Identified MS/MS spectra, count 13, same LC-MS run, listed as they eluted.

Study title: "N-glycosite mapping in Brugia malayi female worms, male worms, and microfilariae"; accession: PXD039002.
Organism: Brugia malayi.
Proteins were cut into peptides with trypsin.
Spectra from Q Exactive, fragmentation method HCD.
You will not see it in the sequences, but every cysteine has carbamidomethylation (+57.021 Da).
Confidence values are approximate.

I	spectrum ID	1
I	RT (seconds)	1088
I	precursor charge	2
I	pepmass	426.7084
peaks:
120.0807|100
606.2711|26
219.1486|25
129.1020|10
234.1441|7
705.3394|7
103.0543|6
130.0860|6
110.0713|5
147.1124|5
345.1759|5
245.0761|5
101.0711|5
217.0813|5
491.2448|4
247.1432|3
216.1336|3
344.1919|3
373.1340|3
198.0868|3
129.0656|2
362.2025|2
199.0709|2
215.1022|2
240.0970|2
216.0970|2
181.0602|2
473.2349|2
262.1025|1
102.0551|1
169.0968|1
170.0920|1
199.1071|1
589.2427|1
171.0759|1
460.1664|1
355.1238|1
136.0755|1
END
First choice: FVDEQSK
Posterior probability: 0.99
Alternative assignments: -
Peak annotations:
imm. Q 101.07
imm. E 102.06
imm. F 120.08
y1-H2O 129.10
y1-NH3 130.09
y1 147.11
int(QS-H2O) 198.09
int(VD) 215.10
int(QS) 216.10
y2-H2O 216.13
int(DE-CO) 217.08
a2 219.15
y2 234.14
int(DE) 245.08
b2 247.14
y3-H2O 344.19
y3-NH3 345.18
int(DEQ-H2O) 355.12
y3 362.20
int(DEQ) 373.13
int(DEQS) 460.17
y4-H2O 473.23
y4 491.24
y5-NH3 589.24
y5 606.27
y6 705.34

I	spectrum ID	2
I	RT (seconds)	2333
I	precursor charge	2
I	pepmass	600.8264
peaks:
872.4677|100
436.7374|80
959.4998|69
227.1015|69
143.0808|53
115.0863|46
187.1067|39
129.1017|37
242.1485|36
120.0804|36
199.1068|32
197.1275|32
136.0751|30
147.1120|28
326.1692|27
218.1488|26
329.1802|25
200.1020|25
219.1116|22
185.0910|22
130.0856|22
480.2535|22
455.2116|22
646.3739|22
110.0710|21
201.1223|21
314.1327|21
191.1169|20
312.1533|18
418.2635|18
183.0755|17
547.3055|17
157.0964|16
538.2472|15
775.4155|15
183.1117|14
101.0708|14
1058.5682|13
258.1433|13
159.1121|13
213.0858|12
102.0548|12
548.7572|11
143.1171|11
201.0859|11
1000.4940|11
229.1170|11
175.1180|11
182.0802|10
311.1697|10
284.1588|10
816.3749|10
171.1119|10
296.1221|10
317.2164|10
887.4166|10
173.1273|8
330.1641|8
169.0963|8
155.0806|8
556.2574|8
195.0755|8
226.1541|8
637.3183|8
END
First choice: AAVSPEVETVAK
Posterior probability: 0.99
Alternative assignments: -
Peak annotations:
imm. E 102.05
a2 115.09
y1-H2O 129.10
y1-NH3 130.09
b2 143.08
int(AV-CO) 143.12
y1 147.11
int(SP-CO) 157.10
int(VS-CO) 159.11
int(VS-H2O) 169.10
int(AV) 171.11
int(SP) 185.09
int(VS) 187.11
int(PE-CO) 199.11
y2-NH3 201.12
y2 218.15
int(PE) 227.10
int(EV) 229.12
b3 242.15
int(AVS) 258.14
int(VSP) 284.16
int(SPE-H2O) 296.12
b4-H2O 311.17
int(VET-H2O) 312.15
int(SPE) 314.13
y3 317.22
int(PEV) 326.17
b4 329.18
int(VET) 330.16
y4 418.26
y8++ 436.74
int(PEVE) 455.21
y9++ 480.25
y5 547.31
int(PEVET) 556.26
y6 646.37
y7 775.42
y8 872.47
y9 959.50
y10 1058.57

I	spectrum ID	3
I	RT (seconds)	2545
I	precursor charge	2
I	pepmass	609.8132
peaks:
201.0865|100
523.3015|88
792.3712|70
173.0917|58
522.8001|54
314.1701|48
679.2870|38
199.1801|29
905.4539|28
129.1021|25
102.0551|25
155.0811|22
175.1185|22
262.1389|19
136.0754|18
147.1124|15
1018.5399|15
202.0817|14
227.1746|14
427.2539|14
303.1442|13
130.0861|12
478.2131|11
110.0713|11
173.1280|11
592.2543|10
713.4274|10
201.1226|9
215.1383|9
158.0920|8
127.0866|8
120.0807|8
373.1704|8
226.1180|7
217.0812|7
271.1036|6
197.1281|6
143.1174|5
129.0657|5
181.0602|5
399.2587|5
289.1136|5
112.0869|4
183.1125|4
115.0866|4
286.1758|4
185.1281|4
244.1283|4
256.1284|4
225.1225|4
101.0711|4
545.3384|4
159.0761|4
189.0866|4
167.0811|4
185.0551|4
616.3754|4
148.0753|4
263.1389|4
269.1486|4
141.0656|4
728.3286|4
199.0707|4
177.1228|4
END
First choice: AELILSNSEDK
Posterior probability: 0.99
Alternative assignments: -
Peak annotations:
imm. E 102.06
y1-H2O 129.10
y1-NH3 130.09
y1 147.11
a2 173.09
int(LS-CO) 173.13
int(LS-H2O) 183.11
int(SE-CO) 189.09
int(SE-H2O) 199.07
int(LI-CO) 199.18
b2 201.09
int(LS) 201.12
int(SN) 202.08
int(SE) 217.08
int(LI) 227.17
y2-H2O 244.13
y2 262.14
int(SNS-H2O) 271.10
a3 286.18
int(SNS) 289.11
b3 314.17
y3-H2O 373.17
a4 399.26
b4 427.25
y4 478.21
y5 592.25
y6 679.29
y7 792.37
y8 905.45
y9 1018.54

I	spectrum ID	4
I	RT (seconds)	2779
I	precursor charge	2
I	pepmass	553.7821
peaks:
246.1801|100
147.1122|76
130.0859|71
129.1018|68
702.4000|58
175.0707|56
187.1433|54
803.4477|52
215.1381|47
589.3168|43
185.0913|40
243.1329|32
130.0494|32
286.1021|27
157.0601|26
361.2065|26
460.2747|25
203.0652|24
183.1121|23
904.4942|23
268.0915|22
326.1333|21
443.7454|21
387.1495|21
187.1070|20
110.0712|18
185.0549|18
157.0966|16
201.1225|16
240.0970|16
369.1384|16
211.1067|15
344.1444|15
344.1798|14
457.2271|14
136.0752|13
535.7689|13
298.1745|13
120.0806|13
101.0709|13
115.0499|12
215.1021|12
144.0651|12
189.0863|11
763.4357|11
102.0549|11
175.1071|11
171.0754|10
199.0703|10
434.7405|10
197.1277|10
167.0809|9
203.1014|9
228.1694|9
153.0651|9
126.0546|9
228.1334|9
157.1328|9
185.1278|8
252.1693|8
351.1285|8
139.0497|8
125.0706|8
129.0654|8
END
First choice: DSTTLEVDVK
Posterior probability: 0.99
Alternative assignments: -
Peak annotations:
imm. E 102.05
y1-H2O 129.10
y1-NH3 130.09
y1 147.11
int(ST-H2O) 171.08
a2 175.07
int(TT-CO) 175.11
b2-H2O 185.05
int(TT-H2O) 185.09
int(VD-CO) 187.11
int(TL-CO) 187.14
int(ST) 189.09
int(TL-H2O) 197.13
b2 203.07
int(TT) 203.10
int(VD) 215.10
int(TL) 215.14
y2-H2O 228.17
int(LE) 243.13
y2 246.18
b3-H2O 286.10
int(EVD-H2O) 326.13
int(EVD) 344.14
y3-NH3 344.18
y3 361.21
b4-H2O 387.15
y8-H2O++ 443.75
int(LEVD) 457.23
y4 460.27
y5 589.32
y6 702.40
y7 803.45
y8 904.49

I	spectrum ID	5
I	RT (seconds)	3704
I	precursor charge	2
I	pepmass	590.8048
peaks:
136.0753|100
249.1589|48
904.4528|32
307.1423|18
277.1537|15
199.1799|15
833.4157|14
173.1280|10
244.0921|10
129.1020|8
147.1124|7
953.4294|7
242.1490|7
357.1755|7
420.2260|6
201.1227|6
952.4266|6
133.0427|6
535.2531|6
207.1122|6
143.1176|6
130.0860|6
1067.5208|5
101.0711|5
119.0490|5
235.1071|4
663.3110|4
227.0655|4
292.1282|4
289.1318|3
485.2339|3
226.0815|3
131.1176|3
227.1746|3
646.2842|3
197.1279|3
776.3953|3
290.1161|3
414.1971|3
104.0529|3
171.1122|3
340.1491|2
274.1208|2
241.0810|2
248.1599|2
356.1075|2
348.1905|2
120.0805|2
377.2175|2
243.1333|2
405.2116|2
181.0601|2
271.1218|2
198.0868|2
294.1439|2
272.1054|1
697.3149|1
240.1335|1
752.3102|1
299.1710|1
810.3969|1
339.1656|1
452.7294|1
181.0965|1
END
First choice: LYAGLQDLCK
Posterior probability: 0.99
Alternative assignments: -
Peak annotations:
imm. Q 101.07
y1-H2O 129.10
y1-NH3 130.09
imm. C(cam) 133.04
imm. Y 136.08
int(GL-CO) 143.12
y1 147.11
int(GL) 171.11
int(YA-CO) 207.11
int(YA) 235.11
int(LQ) 242.15
int(QD) 244.09
a2 249.16
int(LC) 274.12
b2 277.15
y2-H2O 289.13
y2-NH3 290.12
int(YAG) 292.13
int(GLQ) 299.17
y2 307.14
b3 348.19
int(LQD) 357.18
a4 377.22
b4 405.21
int(GLQD) 414.20
y3 420.23
y8++ 452.73
y4 535.25
y5-NH3 646.28
y5 663.31
y6 776.40
y7 833.42
y8 904.45
y9 1067.52

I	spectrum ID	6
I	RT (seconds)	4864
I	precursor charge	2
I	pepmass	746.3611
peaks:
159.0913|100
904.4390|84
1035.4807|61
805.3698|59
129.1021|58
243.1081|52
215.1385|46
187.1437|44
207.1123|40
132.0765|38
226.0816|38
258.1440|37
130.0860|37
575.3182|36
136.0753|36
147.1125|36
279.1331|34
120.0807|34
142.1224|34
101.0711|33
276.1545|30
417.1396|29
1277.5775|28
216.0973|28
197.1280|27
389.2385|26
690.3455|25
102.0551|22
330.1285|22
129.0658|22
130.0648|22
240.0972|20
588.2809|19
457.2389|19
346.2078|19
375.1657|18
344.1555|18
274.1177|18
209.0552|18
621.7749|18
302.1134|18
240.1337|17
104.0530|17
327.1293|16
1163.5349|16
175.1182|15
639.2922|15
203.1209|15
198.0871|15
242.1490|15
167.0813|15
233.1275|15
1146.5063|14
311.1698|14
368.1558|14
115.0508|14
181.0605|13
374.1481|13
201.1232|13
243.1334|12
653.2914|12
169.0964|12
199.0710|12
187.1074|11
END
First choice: ITNQMVDDWLEK
Posterior probability: 0.99
Alternative assignments: -
Peak annotations:
imm. Q 101.07
imm. E 102.06
imm. M 104.05
y1-H2O 129.10
y1-NH3 130.09
y1 147.11
imm. W 159.09
a2 187.14
b2-H2O 197.13
int(TN-H2O) 198.09
b2 215.14
int(TN) 216.10
int(NQ) 243.11
int(LE) 243.13
y2-H2O 258.14
int(DW-CO) 274.12
y2 276.15
int(DW) 302.11
b3-H2O 311.17
int(VDD) 330.13
int(TNQ) 344.16
int(NQM) 374.15
y3 389.24
int(DDW) 417.14
b4 457.24
y4 575.32
b5 588.28
y10++ 639.29
y5 690.35
y6 805.37
y7 904.44
y8 1035.48
y9-NH3 1146.51
y9 1163.53
y10 1277.58

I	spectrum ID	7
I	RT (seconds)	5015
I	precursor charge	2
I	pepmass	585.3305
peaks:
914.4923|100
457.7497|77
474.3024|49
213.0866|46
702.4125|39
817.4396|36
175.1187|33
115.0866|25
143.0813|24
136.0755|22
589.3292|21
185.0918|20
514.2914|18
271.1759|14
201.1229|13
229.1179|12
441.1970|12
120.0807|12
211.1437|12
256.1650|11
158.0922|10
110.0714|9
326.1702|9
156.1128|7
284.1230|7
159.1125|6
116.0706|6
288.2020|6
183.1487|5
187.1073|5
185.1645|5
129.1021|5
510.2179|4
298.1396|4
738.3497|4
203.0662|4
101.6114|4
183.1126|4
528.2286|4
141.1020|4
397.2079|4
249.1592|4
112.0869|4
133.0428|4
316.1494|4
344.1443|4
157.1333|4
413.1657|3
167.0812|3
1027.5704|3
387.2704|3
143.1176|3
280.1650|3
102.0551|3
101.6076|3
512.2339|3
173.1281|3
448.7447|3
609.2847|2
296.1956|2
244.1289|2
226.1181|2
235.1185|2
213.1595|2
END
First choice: AALPDLDSVIR
Posterior probability: 0.99
Alternative assignments: -
Peak annotations:
imm. R-NH3 112.09
a2 115.09
b2 143.08
y1-NH3 158.09
int(SV-CO) 159.11
y1 175.12
int(LP-CO) 183.15
int(PD-CO) 185.09
int(VI-CO) 185.16
int(SV) 187.11
int(DL-CO) 201.12
int(DS) 203.07
int(LP) 211.14
int(PD) 213.09
int(VI) 213.16
int(DL) 229.12
b3 256.17
y2-NH3 271.18
y2 288.20
int(LDS-H2O) 298.14
int(LDS) 316.15
int(LPD) 326.17
int(DLD) 344.14
y3 387.27
int(ALPD) 397.21
int(PDLD) 441.20
y8-H2O++ 448.74
y8++ 457.75
y4 474.30
y9++ 514.29
int(PDLDS) 528.23
y5 589.33
y6 702.41
y7 817.44
y8 914.49
y9 1027.57

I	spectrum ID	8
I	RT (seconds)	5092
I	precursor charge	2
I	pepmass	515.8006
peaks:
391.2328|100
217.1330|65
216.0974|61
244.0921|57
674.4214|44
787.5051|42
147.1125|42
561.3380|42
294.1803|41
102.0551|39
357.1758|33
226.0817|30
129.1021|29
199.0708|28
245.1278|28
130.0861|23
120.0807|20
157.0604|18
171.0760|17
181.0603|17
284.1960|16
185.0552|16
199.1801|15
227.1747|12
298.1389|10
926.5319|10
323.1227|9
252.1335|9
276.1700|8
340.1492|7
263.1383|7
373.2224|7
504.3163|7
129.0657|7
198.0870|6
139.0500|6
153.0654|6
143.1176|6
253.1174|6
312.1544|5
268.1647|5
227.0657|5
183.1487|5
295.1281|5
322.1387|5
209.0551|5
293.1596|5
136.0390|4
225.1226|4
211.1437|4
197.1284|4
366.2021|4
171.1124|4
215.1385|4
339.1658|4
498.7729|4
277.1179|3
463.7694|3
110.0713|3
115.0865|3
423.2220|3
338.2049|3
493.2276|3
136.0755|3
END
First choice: NELLGLPFK
Posterior probability: 0.99
Alternative assignments: -
Peak annotations:
imm. E 102.06
imm. F 120.08
y1-H2O 129.10
y1-NH3 130.09
int(LG-CO) 143.12
y1 147.11
int(LG) 171.11
int(LP-CO) 183.15
int(LL-CO) 199.18
int(LP) 211.14
a2 216.10
int(PF-CO) 217.13
b2-H2O 226.08
b2-NH3 227.07
int(LL) 227.17
b2 244.09
int(PF) 245.13
int(GLP) 268.16
y2-H2O 276.17
int(LLG) 284.20
y2 294.18
b3-H2O 339.17
b3-NH3 340.15
b3 357.18
y3-H2O 373.22
y3 391.23
y4 504.32
y5 561.34
y6 674.42
y7 787.51

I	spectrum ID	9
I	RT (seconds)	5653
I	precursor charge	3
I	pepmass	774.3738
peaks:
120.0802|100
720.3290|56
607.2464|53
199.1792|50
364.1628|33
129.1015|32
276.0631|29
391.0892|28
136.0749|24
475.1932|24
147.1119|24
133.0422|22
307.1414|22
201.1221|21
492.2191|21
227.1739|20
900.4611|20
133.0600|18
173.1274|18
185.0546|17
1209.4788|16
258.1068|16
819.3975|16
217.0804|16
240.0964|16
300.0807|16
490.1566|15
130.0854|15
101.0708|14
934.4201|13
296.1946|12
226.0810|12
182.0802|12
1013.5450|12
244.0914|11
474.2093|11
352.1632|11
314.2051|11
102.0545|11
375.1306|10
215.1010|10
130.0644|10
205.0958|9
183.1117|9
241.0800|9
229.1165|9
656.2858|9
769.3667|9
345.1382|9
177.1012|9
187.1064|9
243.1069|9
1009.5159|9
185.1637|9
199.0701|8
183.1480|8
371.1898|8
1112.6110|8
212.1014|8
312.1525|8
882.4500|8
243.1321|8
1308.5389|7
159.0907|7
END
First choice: LISLSEQELVDCDVIDQGCK
Posterior probability: 0.99
Alternative assignments: -
Peak annotations:
imm. Q 101.07
imm. E 102.05
y1-H2O 129.10
y1-NH3 130.09
imm. C(cam) 133.04
y1 147.11
int(IS-CO) 173.13
int(IS-H2O) 183.11
int(VD-CO) 187.11
int(SE-H2O) 199.07
a2 199.18
int(IS) 201.12
int(VD) 215.10
int(SE) 217.08
b2 227.17
int(ID) 229.12
int(EQ-H2O) 240.10
int(EL) 243.13
int(DQ) 244.09
int(EQ) 258.11
int(DC) 276.06
b3-H2O 296.19
y2 307.14
b3 314.21
int(SEQ) 345.14
y3 364.16
int(QEL) 371.19
int(VDC) 375.13
int(DCD) 391.09
y4-H2O 474.21
y4-NH3 475.19
int(VDCD) 490.16
y4 492.22
y5 607.25
y6 720.33
y7 819.40
b8-H2O 882.45
b8 900.46
y8 934.42
b9 1013.55
b10 1112.61
y10 1209.48
y11 1308.54

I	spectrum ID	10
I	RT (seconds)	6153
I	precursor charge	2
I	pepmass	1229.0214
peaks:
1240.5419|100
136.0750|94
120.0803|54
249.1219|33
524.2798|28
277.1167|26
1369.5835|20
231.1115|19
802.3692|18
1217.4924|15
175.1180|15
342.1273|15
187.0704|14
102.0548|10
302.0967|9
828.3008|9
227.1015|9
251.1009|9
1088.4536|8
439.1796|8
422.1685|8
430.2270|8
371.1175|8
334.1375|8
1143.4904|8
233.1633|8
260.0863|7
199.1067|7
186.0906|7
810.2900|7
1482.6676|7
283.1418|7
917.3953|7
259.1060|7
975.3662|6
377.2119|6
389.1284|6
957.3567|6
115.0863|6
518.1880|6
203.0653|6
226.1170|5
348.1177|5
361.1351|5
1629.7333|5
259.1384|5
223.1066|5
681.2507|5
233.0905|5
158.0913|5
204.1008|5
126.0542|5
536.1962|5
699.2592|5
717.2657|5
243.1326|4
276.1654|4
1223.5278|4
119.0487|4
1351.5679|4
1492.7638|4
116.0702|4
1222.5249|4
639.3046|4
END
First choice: EFYSDGEFIEPPEDYDFTTR
Posterior probability: 0.99
Alternative assignments: -
Peak annotations:
a1 102.05
imm. F 120.08
imm. Y 136.08
y1-NH3 158.09
y1 175.12
int(GE) 187.07
int(EP-CO) 199.11
int(SD) 203.07
int(YS-CO) 223.11
int(EP) 227.10
int(YS-H2O) 233.09
int(IE) 243.13
a2 249.12
int(YS) 251.10
b2-H2O 259.11
y2-NH3 259.14
int(SDG) 260.09
y2 276.17
b2 277.12
int(DGE) 302.10
int(GEF) 334.14
int(PED) 342.13
y3 377.21
int(SDGE) 389.13
b3-H2O 422.17
int(PPED) 439.18
y4 524.28
y5 639.30
b6-H2O 681.25
b6 699.26
int(PPEDYD) 717.27
y6 802.37
b7-H2O 810.29
b7 828.30
y7 917.40
b8-H2O 957.36
b8 975.37
b9 1088.45
y9 1143.49
b10 1217.49
y10-H2O 1222.52
y10-H2O M+1 1223.53
y10 1240.54
y11-H2O 1351.57
y11 1369.58
y12 1482.67
y13 1629.73

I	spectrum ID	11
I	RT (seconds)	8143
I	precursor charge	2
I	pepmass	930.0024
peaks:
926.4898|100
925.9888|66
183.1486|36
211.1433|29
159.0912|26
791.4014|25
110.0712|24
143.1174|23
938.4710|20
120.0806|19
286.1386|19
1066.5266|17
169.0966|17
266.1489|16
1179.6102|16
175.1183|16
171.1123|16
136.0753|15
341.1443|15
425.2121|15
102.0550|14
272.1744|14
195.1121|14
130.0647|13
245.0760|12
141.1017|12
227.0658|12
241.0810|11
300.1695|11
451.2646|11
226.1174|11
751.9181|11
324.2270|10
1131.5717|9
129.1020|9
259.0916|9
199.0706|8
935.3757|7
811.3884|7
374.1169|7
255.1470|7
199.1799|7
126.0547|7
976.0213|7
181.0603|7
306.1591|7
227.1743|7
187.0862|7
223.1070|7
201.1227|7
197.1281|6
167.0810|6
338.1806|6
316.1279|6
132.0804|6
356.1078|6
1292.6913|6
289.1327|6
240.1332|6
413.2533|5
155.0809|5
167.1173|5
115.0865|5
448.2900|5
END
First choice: GIDAPLLLQFPQDIYR
Posterior probability: 0.99
Alternative assignments: -
Peak annotations:
imm. F 120.08
imm. Y 136.08
a2 143.12
b2 171.11
y1 175.12
b3 286.14
int(PLL) 324.23
y2 338.18
int(PQD) 341.14
y3 451.26
y12++ 751.92
y6 791.40
y7 938.47
y8 1066.53
y9 1179.61
y10 1292.69

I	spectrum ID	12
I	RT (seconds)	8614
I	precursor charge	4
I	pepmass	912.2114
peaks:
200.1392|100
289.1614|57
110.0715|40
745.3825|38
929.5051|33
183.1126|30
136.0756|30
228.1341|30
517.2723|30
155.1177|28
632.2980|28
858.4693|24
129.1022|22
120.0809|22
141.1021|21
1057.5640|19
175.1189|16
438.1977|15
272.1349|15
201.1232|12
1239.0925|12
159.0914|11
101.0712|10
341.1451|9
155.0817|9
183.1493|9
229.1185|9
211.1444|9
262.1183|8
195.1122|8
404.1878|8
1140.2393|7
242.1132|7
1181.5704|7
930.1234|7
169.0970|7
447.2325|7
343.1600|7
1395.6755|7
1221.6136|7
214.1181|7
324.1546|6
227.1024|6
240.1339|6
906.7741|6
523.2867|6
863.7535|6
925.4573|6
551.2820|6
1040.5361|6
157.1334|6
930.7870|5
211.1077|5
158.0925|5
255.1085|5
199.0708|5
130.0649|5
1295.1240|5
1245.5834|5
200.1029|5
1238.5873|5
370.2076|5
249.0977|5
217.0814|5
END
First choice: NIDGSESDQHIFNVLKPGSPPENIQAIIDLDNR
Posterior probability: 0.90
Alternative assignments: -
Peak annotations:
imm. Q 101.07
imm. H 110.07
imm. F 120.08
int(PG) 155.08
y1-NH3 158.09
y1 175.12
int(PP) 195.11
int(SE-H2O) 199.07
int(QA) 200.10
a2 200.14
int(ID-CO) 201.12
b2-NH3 211.11
int(NV) 214.12
int(SE) 217.08
int(PE) 227.10
b2 228.13
int(ID) 229.12
int(PGS) 242.11
int(FN) 262.12
y2-NH3 272.13
y2 289.16
int(PPE) 324.15
int(PEN) 341.15
b3 343.16
int(KPGS) 370.21
y3 404.19
int(PPEN) 438.20
y4 517.27
int(PPENI) 551.28
y5 632.30
y6 745.38
y7 858.47
b24+++ 863.75
y8 929.51
b26+++ 930.12
y9-NH3 1040.54
y9 1057.56
y31+++ 1140.24
b22++ 1181.57
b23++ 1238.59
b23++ M+1 1239.09
b24++ 1295.12

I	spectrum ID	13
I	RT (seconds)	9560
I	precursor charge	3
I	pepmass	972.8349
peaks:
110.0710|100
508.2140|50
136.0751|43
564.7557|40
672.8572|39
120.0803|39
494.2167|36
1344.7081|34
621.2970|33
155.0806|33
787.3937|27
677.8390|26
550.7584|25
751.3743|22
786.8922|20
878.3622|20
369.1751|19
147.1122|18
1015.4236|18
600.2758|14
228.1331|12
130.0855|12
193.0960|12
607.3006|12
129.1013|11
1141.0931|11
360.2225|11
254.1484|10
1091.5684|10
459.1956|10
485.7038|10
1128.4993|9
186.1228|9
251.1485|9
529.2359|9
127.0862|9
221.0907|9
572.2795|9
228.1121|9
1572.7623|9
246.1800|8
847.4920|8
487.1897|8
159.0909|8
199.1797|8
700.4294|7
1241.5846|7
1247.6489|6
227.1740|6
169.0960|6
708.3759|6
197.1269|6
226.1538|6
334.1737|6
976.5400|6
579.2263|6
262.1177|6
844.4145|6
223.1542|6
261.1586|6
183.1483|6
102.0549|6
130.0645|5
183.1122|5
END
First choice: YGEHLYDHLIIFAPGVDEFGGLINVK
Posterior probability: 0.99
Alternative assignments: -
Peak annotations:
imm. E 102.05
imm. H 110.07
imm. F 120.08
int(PG-CO) 127.09
y1-H2O 129.10
y1-NH3 130.09
imm. Y 136.08
y1 147.11
int(PG) 155.08
int(AP) 169.10
a2 193.10
int(LI-CO) 199.18
b2 221.09
int(HL-CO) 223.15
int(LI) 227.17
int(IN) 228.13
y2 246.18
int(HL) 251.15
int(PGV) 254.15
int(IF) 261.16
int(FGG) 262.12
y3 360.22
int(PGVD) 369.18
a4 459.20
b4 487.19
b8++ 508.21
int(HLYD) 529.24
b9++ 564.76
a5 572.28
b5 600.28
b10++ 621.30
y13++ 672.86
b11++ 677.84
y7 700.43
y14++ 708.38
b12++ 751.37
b13++ 786.89
b13++ M+1 787.39
y8 847.49
b7 878.36
y9 976.54
b8 1015.42
y10 1091.57
b9 1128.50
b10 1241.58
y12 1247.65
y13 1344.71
b13 1572.76